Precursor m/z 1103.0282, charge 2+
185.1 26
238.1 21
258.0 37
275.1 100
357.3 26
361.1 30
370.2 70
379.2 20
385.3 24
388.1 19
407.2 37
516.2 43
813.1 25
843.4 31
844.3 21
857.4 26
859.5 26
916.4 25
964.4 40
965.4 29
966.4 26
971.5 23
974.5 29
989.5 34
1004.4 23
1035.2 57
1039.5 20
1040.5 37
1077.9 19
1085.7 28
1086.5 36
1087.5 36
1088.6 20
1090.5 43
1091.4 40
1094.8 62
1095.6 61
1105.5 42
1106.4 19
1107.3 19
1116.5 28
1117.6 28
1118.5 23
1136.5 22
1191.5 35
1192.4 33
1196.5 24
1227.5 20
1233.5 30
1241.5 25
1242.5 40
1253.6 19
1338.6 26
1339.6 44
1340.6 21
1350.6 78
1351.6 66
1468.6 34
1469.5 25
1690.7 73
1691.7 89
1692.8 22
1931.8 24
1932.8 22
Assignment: no confident match
Precursor neutral mass: 2204.042 Da

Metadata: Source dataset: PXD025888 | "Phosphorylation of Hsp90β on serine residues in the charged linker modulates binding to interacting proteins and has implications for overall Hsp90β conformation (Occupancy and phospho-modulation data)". This sample is of Homo sapiens origin. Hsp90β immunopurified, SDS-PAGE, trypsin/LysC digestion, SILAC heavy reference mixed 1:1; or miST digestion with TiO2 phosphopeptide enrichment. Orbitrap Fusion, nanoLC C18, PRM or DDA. Spectrometer: Orbitrap Fusion. The fragment scans are low resolution (about ±0.5 m/z).